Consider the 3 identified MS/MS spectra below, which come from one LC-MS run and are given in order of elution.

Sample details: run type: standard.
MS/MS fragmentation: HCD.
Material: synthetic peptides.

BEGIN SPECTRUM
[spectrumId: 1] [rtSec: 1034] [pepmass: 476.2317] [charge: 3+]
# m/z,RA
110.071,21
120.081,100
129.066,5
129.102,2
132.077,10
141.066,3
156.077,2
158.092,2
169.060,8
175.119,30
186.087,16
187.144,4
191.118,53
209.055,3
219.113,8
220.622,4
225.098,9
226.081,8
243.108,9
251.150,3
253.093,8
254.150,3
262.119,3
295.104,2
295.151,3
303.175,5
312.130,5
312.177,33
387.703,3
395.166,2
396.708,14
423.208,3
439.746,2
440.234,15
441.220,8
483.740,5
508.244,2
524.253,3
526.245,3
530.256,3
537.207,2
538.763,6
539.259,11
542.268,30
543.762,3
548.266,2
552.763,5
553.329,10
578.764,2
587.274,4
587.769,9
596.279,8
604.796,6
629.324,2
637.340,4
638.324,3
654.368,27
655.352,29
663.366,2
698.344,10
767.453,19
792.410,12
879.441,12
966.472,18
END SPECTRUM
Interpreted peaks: 175.119 = y1 | 312.177 = y2 | 441.220 = y3 | 542.268 = y4 | 655.352 = y5 | 792.410 = y6 | 396.708 = y6 2+ | 879.441 = y7 | 966.472 = y8 | 483.740 = y8 2+ | 604.796 = y10 2+ | 219.113 = b2 | 158.092 = y1-NH3 | 295.151 = y2-NH3 | 423.208 = y3-H2O | 524.253 = y4-H2O | 637.340 = y5-H2O | 638.324 = y5-NH3 | 387.703 = y6-H2O 2+ | 538.763 = y9-H2O 2+ | 539.259 = y9-NH3 2+ | 596.279 = y10-NH3 2+ | 191.118 = a2 | 225.098 = internal-SH | 243.108 = internal-NQ | 251.150 = internal-HL | 262.119 = internal-FN | 312.130 = internal-SSH | 110.071 = imm(H) | 120.081 = imm(F)
Top candidate: AFNQSSHLTEHR (very high, 99%)
Intensity explained: 68%

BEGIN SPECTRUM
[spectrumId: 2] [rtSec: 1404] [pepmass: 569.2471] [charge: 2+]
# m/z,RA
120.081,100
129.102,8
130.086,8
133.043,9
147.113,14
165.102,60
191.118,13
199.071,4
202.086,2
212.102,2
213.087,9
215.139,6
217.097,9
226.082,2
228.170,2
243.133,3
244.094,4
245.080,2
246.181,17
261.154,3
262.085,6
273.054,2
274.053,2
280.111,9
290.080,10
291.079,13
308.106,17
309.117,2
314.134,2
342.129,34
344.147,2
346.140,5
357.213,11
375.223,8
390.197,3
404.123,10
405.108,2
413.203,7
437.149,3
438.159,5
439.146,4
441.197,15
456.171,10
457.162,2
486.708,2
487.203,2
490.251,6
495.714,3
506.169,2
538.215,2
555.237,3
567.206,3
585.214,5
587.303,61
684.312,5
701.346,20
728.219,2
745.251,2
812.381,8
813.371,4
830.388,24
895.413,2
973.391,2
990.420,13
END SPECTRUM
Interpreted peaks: 147.113 = y1 | 246.181 = y2 | 375.223 = y3 | 490.251 = y4 | 587.303 = y5 | 701.346 = y6 | 830.388 = y7 | 990.420 = y8 | 495.714 = y8 2+ | 308.106 = b2 | 437.149 = b3 | 129.102 = y1-H2O | 130.086 = y1-NH3 | 228.170 = y2-H2O | 357.213 = y3-H2O | 684.312 = y6-NH3 | 812.381 = y7-H2O | 486.708 = y8-H2O 2+ | 487.203 = y8-NH3 2+ | 280.111 = a2 | 212.102 = internal-NP | 213.087 = internal-PD | 226.082 = internal-EN-H2O | 244.094 = internal-EN | 262.085 = internal-C[Carbamidomethyl]E-CO | 290.080 = internal-C[Carbamidomethyl]E | 342.129 = internal-PDE | 344.147 = internal-DEV | 404.123 = internal-C[Carbamidomethyl]EN | 441.197 = internal-PDEV | 456.171 = internal-ENPD | 120.081 = imm(F) | 133.043 = imm(C(cam))
Top candidate: FC[Carbamidomethyl]ENPDEVK (very high, 99%)
Intensity explained: 72%

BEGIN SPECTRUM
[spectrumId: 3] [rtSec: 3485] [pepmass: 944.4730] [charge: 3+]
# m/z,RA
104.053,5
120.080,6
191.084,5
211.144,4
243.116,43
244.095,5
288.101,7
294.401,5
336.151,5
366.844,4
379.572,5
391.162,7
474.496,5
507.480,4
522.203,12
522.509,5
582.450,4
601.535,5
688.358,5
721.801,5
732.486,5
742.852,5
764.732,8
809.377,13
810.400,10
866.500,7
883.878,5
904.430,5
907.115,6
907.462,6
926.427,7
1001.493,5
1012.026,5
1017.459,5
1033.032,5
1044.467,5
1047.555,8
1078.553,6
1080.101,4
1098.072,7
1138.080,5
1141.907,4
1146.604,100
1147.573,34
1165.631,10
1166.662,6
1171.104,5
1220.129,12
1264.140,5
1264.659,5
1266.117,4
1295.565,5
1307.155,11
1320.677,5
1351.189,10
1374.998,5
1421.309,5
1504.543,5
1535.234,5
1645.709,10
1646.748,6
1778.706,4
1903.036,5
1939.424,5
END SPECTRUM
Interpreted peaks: 866.500 = y8 | 1165.631 = y11 | 1012.026 = y18 2+ | 1047.555 = y19 2+ | 1098.072 = y20 2+ | 1146.604 = y21 2+ | 1220.129 = y22 2+ | 1307.155 = y24 2+ | 1138.080 = y21-NH3 2+ | 288.101 = b3-H2O | 522.203 = b5-H2O | 191.084 = a2 | 104.053 = imm(M) | 120.080 = imm(F)
Top candidate: MSSSFPTAVETFHLMGELSSLYVGLK (high, 90%)
Intensity explained: 37%